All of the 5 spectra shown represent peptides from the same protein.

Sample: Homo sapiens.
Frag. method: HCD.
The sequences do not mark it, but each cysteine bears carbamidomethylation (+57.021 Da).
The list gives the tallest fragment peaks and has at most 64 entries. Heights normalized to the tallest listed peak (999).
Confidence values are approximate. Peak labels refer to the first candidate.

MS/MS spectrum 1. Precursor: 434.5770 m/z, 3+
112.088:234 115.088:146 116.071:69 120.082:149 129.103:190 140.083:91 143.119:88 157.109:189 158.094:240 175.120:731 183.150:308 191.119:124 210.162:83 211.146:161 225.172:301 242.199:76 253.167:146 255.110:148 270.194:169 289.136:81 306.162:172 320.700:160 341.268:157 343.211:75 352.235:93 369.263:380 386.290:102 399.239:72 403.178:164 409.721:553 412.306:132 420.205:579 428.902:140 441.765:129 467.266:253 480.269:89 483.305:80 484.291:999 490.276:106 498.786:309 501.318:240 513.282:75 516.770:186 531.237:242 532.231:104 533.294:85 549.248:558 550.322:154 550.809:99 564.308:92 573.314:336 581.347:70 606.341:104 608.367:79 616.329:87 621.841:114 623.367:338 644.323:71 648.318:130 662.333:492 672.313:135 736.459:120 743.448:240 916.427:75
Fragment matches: imm R-NH3 at 112.088, y1-H2O at 157.109, y1-NH3 at 158.094, y1 at 175.120, a2 at 242.199, b2-NH3 at 253.167, b2 at 270.194, y2-NH3 at 289.136, y2 at 306.162, b5++ at 320.700, a3 at 341.268, b3-NH3 at 352.235, b3 at 369.263, RLE internal at 399.239, y3-NH3 at 403.178, y6++ at 409.721, y3 at 420.205, parent-NH3+++ at 428.902, b7++ at 441.765, b4-NH3 at 467.266, b4 at 484.291, b8-NH3++ at 490.276, b8++ at 498.786, RLEN internal at 513.282, y8++ at 516.770, y4-H2O at 531.237, y4 at 549.248, b9++ at 564.308, y9++ at 573.314, b5-NH3 at 623.367, y5-H2O at 644.323, y5 at 662.333
Top hit: RLVDRLENMR [0.99]

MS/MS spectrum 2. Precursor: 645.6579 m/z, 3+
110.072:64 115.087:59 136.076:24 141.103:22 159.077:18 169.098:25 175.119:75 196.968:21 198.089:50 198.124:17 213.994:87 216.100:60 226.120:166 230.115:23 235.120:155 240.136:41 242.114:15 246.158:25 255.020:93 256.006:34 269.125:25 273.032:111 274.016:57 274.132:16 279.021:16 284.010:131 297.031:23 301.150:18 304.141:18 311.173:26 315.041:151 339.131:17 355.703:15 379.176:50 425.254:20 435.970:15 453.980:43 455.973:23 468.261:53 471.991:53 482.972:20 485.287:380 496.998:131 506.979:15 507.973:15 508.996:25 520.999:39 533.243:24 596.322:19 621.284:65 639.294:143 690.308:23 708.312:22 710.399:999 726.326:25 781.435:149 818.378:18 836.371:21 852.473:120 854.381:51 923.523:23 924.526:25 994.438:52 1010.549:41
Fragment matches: imm H at 110.072, imm Y at 136.076, AP-CO internal at 141.103, AS internal at 159.077, AP internal at 169.098, y1 at 175.119, SQ-H2O internal at 198.089, PQ-CO internal at 198.124, SQ internal at 216.100, PQ internal at 226.120, ASA internal at 230.115, b2 at 235.120, AAP internal at 240.136, PSG internal at 242.114, y2 at 246.158, ASAA internal at 301.150, b3-H2O at 304.141, AAAP internal at 311.173, y7++ at 355.703, b4 at 379.176, y5-NH3 at 468.261, y5 at 485.287, b11-H2O++ at 533.243, y6-NH3 at 596.322, b6-H2O at 621.284, b6 at 639.294, b7-H2O at 708.312, y7 at 710.399, b7 at 726.326, y8 at 781.435, b8-H2O at 836.371, y9 at 852.473, b8 at 854.381, y10 at 923.523, y10 M+1 at 924.526, b10-H2O at 994.438, y11 at 1010.549
Top hit: HPSGPYSQASAAAPQPAAAR [0.99]

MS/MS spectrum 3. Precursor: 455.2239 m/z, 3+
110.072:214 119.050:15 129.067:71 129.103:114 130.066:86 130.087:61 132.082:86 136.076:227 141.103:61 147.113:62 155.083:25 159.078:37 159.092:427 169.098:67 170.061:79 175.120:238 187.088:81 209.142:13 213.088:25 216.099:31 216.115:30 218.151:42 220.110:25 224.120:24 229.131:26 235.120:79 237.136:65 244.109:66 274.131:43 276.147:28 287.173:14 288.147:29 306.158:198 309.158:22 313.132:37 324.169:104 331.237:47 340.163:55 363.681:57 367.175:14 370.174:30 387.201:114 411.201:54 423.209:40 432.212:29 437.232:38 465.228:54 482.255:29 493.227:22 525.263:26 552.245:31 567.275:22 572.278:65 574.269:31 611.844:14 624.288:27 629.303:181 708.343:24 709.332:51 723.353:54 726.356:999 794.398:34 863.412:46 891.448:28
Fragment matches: imm H at 110.072, b2 at 129.067, PG internal at 155.083, imm W at 159.092, y1 at 175.120, VH-CO internal at 209.142, PD internal at 213.088, GW-CO internal at 216.115, HP internal at 235.120, VH internal at 237.136, GW internal at 244.109, SVH-H2O internal at 306.158, SVH internal at 324.169, PGGQ internal at 340.163, y7++ at 363.681, y3-NH3 at 370.174, y3 at 387.201, y8-H2O++ at 423.209, y8++ at 432.212, y10++ at 525.263, PGGQPD internal at 552.245, y5 at 572.278, y6 at 629.303, y7-H2O at 708.343, y7-NH3 at 709.332, y7 at 726.356, y8 at 863.412
Top hit: AGWSVHPGGQPDR [0.99]

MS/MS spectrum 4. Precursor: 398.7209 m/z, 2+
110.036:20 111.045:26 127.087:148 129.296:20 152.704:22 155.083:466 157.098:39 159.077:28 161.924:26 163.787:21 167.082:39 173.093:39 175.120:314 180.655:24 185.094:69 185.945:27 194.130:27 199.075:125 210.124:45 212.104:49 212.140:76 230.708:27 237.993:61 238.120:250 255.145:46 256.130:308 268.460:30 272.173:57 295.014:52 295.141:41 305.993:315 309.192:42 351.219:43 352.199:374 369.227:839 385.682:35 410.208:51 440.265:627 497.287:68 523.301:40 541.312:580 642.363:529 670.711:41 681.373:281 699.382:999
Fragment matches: a2 at 127.087, b2 at 155.083, GT internal at 159.077, TA internal at 173.093, y1 at 175.120, b3-H2O at 238.120, y2-NH3 at 255.145, b3 at 256.130, y2 at 272.173, y3-H2O at 351.219, y3-NH3 at 352.199, y3 at 369.227, b5-H2O at 410.208, y4 at 440.265, y5-H2O at 523.301, y5 at 541.312, y6 at 642.363, y7-H2O at 681.373, y7 at 699.382
Top hit: PGTTAPPR [0.99]

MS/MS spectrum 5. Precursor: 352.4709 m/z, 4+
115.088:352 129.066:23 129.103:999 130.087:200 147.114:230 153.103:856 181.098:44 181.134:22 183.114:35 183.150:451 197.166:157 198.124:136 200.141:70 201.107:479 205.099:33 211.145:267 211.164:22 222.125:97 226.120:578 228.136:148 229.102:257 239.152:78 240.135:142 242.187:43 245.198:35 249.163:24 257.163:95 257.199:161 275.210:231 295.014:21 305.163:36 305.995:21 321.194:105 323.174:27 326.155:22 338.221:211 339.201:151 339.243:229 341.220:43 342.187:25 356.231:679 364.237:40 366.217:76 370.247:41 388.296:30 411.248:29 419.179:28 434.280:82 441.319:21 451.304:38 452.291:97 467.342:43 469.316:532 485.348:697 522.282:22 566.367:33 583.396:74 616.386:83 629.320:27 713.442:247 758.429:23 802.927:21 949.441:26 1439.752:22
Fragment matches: y1-H2O at 129.103, y1-NH3 at 130.087, y1 at 147.114, b2-H2O at 239.152, b2-NH3 at 240.135, b2 at 257.163, y2-H2O at 257.199, y2 at 275.210, PQP internal at 323.174, PMP internal at 326.155, b3-H2O at 338.221, b3-NH3 at 339.201, PIK internal at 339.243, QVL internal at 341.220, MPI internal at 342.187, b3 at 356.231, y3 at 388.296, a4 at 441.319, b4-H2O at 451.304, b4-NH3 at 452.291, b4 at 469.316, y4 at 485.348, b5 at 566.367, y5 at 616.386, y6 at 713.442
Top hit: KQVLPQPMPIKK [0.99]

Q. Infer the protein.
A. Rabphilin-3A (RPH3A, Q9Y2J0).

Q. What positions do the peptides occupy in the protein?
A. AGWSVHPGGQPDR (31-43), RLVDRLENMR (78-87), KQVLPQPMPIKK (163-174), PGTTAPPR (322-329), HPSGPYSQASAAAPQPAAAR (351-370).

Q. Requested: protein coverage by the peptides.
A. 63 of 694 residues, which is 9%.